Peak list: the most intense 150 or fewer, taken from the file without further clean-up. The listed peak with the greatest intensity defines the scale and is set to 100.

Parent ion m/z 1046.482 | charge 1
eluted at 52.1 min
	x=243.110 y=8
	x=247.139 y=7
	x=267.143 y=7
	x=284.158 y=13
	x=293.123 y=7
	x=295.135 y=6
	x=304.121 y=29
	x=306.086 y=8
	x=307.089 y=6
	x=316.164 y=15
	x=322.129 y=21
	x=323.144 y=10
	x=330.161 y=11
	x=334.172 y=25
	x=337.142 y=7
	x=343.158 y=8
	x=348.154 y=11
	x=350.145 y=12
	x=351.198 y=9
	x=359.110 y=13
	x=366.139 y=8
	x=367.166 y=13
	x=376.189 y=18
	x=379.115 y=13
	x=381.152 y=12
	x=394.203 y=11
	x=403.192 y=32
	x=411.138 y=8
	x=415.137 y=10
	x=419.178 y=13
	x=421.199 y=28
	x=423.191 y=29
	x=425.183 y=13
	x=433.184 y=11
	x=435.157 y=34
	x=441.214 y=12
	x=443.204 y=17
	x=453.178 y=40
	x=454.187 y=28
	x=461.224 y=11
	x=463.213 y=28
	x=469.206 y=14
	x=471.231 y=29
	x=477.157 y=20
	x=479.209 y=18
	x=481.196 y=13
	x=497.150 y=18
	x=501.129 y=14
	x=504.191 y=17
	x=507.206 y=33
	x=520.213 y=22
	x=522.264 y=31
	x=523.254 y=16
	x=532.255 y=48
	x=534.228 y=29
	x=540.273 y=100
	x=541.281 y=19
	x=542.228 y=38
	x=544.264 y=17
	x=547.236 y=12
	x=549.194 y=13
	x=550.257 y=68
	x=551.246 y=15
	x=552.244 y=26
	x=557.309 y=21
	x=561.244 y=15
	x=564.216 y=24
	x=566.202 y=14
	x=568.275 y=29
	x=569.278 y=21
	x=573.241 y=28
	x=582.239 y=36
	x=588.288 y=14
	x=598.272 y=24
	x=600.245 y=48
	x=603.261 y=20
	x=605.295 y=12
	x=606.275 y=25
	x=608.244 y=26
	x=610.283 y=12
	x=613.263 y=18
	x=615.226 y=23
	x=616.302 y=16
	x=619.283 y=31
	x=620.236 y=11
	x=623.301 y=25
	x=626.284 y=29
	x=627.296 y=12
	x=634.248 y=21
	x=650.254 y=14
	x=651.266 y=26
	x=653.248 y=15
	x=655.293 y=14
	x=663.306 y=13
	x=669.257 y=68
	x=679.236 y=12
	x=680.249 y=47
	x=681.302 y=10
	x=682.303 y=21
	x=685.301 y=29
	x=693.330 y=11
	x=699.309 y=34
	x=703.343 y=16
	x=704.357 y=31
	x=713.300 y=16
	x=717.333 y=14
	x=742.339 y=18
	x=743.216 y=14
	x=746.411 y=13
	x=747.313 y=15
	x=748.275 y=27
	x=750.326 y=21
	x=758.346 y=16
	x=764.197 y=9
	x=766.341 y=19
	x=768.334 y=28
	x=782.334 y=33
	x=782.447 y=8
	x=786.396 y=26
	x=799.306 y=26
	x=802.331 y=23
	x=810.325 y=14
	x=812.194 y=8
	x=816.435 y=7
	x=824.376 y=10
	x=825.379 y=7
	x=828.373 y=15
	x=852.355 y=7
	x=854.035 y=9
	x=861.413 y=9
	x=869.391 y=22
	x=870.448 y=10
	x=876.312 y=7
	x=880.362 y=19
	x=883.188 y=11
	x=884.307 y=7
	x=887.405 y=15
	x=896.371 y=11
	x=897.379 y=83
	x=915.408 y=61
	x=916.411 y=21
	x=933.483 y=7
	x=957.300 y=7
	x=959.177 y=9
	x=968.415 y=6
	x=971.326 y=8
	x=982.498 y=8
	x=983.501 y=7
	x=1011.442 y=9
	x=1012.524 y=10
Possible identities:
1) FVSSFMSEL - 99%
PTMs: none
Chemical formula: C48H71N9O15S
Calculated monoisotopic mass: 1045.4790 Da
Intensity explained: 24%
Taxon: Homo sapiens
Labelled peaks: 247.139 b2 | 330.161 y3-H2O | 334.172 b3 | 403.192 b4-H2O | 421.199 b4 | 479.209 y4 | 540.273 a5 | 541.281 a5 isotope | 550.257 b5-H2O | 568.275 b5 | 569.278 b5 isotope | 608.244 y5-H2O | 626.284 y5 | 627.296 y5 isotope | 681.302 b6-H2O | 699.309 b6 | 713.300 y6 | 768.334 b7-H2O | 782.334 y7-H2O | 897.379 b8-H2O | 915.408 b8 | 916.411 b8 isotope

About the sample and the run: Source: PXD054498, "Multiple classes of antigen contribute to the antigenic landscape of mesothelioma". Sample organism: Homo sapiens. The sample: material: pleural effusion cells; clinical group: epithelioid malignant pleural mesothelioma; extract: HLA class I peptides (W6/32 immunoprecipitation). The spectra come from peptides that were not subjected to protease digestion. Acquisition was done on Bruker Daltonics timsTOF series.